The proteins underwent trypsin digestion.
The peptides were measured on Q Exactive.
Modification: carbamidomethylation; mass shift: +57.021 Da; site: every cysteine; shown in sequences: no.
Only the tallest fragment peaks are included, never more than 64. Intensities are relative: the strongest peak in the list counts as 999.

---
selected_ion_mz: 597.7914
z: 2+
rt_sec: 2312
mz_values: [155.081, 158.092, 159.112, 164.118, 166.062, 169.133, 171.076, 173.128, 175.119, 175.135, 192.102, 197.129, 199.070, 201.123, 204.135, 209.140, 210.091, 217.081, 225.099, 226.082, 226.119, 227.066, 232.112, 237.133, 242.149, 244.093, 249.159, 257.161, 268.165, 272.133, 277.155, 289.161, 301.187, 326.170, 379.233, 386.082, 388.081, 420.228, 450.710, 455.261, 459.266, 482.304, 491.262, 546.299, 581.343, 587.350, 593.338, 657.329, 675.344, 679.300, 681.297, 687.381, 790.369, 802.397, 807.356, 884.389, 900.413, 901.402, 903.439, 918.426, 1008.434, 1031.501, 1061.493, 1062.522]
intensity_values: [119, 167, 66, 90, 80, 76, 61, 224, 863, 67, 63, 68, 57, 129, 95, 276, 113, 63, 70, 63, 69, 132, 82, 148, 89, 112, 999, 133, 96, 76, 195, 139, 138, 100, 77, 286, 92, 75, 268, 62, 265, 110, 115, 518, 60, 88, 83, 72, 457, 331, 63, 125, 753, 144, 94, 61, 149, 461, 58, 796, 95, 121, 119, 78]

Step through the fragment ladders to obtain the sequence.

Precursor: m/z 597.7914; charge: 2+; neutral mass: 1193.568 Da.

Series: y; read from: C-terminus; start: water plus a proton (19.018):
y1 175.119: +156.101 = R
y2 289.161: +114.042 = N
y4 459.266: +170.105 = maybe A + V, or G + L/I; order not shown
y5 546.299: +87.033 = S
y6 675.344: +129.045 = E
y7 790.369: +115.025 = D
y8 918.426: +128.057 = Q
y9 1031.501: +113.075 = L/I
What is left from the last y ion to MH+: 163.07 = Y

That gives YLQDES[gap 170.105]NR; these steps do not settle the rest. L = Leu or Ile.

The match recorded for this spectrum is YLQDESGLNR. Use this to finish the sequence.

170.105 Da is GL, whose residues add up to 170.106.
The peptide's calculated mass is 1193.568 Da.

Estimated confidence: almost certain, 99%
Identified fragments:
175.119	y1
289.161	y2
459.266	y4
546.299	y5
675.344	y6
790.369	y7
918.426	y8
1031.501	y9
277.155	b2
158.092	y1-17
272.133	y2-17
657.329	y6-18
900.413	y8-18
901.402	y8-17
450.710	y8-18^2
249.159	a2
199.070	int(ES-18)
217.081	int(ES)
242.149	int(LQ)
244.093	int(QD)